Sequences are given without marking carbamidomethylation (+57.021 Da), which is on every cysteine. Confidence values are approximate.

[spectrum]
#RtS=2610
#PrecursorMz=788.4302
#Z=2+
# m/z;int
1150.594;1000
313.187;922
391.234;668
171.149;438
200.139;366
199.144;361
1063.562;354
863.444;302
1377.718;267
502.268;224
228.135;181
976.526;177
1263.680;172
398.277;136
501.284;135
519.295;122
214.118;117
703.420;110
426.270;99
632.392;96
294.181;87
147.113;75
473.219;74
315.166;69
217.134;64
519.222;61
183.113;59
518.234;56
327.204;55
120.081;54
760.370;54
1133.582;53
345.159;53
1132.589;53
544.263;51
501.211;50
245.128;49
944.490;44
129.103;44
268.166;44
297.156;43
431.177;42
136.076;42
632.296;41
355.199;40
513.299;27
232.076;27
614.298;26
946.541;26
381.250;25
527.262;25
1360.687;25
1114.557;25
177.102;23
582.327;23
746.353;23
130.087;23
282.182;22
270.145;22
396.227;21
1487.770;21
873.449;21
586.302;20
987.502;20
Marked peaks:
y10+: 1150.594
b3+: 313.187
y3+: 391.234
a2+: 171.149
internal-NI-CO: 200.139
b2+: 199.144
y9+: 1063.562
y7+: 863.444
y12+: 1377.718
y4-NH3+: 502.268
internal-NI: 228.135
y8+: 976.526
y11+: 1263.680
a4+: 398.277
y4-H2O+: 501.284
y4+: 519.295
internal-VN: 214.118
y6+: 703.420
b4+: 426.270
y2+: 294.181
y1+: 147.113
internal-CALQ: 473.219
internal-NIS: 315.166
internal-PF-CO: 217.134
internal-VNI: 327.204
F immonium: 120.081
internal-LCA: 345.159
y10-H2O+: 1132.589
internal-PF: 245.128
b9+: 944.490
y1-H2O+: 129.103
internal-NIS-H2O: 297.156
b5+: 513.299
internal-CA: 232.076
y12-NH3+: 1360.687
b6-H2O+: 582.327
y1-NH3+: 130.087
b8+: 873.449
Candidate: VVNISSLCALQPFK [0.99]
Modifications: only the fixed ones
Intensity explained: 88%
Cleavages seen: 12 of 13
From protein: Sepiapterin reductase (SPR, P35270)
Location: 152-165
Neutral mass: 1574.846 Da

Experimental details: Sample species: Homo sapiens. Conditions of this sample: run type: fraction series; strain: Hep3B; material: cells; health: hepatocellular carcinoma; method: Q Exactive, data-dependent LC-MS/MS; fraction: fraction 20. MS2 fragmentation method: HCD.